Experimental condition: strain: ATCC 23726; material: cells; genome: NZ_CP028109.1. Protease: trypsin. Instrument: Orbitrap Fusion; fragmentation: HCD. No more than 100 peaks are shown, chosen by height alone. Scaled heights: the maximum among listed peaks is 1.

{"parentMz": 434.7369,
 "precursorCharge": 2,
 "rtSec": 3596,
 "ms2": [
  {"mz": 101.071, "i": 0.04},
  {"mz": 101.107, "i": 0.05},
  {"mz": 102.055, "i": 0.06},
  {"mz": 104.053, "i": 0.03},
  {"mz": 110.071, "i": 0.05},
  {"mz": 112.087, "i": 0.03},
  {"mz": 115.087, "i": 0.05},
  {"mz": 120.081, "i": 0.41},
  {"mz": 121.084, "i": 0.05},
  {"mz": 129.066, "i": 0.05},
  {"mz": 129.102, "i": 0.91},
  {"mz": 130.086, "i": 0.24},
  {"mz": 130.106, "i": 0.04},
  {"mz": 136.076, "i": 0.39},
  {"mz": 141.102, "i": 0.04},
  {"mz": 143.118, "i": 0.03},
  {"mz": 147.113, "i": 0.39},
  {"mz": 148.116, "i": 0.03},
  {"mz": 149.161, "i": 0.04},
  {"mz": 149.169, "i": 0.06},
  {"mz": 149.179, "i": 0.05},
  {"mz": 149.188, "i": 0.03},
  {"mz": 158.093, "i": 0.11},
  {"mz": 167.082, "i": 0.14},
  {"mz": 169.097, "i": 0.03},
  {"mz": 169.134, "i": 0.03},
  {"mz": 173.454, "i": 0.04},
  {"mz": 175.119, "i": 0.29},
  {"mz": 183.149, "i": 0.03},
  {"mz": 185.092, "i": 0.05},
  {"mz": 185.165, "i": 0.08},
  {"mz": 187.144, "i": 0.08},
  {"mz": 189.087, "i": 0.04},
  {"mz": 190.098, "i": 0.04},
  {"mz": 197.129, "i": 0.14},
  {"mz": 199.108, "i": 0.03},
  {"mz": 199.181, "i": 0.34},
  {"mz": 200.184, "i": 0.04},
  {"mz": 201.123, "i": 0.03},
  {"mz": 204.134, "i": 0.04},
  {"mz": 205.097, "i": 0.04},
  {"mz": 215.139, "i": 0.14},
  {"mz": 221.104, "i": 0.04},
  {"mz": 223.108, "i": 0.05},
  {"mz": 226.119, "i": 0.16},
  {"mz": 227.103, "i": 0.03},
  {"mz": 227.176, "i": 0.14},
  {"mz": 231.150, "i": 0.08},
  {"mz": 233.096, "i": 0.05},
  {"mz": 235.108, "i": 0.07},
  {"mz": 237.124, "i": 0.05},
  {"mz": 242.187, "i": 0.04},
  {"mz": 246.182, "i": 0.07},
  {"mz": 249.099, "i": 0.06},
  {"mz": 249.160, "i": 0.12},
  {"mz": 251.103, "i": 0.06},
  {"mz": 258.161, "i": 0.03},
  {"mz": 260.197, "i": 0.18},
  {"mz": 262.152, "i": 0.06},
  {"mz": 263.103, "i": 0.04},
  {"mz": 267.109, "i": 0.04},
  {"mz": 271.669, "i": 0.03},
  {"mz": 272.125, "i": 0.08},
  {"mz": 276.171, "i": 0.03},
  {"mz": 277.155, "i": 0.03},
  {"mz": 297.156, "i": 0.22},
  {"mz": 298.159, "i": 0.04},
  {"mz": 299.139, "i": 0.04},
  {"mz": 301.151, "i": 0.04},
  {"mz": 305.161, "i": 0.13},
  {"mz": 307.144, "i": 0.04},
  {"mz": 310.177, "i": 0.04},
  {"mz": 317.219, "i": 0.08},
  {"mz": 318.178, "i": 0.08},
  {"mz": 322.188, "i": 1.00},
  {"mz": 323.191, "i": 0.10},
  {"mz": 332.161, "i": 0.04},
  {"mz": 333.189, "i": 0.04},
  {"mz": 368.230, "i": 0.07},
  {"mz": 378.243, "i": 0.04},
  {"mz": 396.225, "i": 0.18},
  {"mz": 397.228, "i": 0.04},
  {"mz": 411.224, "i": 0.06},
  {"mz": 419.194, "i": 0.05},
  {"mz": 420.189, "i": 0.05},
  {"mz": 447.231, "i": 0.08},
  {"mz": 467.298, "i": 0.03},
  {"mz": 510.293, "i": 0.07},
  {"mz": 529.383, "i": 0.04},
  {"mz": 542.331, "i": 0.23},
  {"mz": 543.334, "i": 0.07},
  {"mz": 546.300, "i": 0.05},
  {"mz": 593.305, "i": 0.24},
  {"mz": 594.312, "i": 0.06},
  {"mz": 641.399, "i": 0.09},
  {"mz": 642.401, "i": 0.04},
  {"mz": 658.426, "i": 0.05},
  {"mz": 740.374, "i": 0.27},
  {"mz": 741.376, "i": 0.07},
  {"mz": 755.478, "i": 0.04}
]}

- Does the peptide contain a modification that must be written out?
  Modifications to report: none.

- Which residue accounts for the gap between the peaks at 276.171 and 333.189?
  Taking the difference yields 57.018, in agreement with glycine (G), residue mass 57.021.

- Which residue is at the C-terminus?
  R, arginine.

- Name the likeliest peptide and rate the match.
  KFGVDFR, high, 99%

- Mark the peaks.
  y2 322.188; immonium F 120.081; y1 175.119; y6 740.374; y5 593.305; y5++ 297.156; y2-NH3 305.161; y1-NH3 158.093; y2 isotope 323.191; internal GVD 272.125; y6 isotope 741.376; y5 isotope 594.312; y3-NH3 420.189; a1 101.107; internal FGVD 419.194; immonium F isotope 121.084; b3 333.189; immonium R-NH3 112.087; b2-H2O 258.161; b2 276.171

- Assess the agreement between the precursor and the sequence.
  -1.2 ppm, based on a calculated m/z of 434.7374.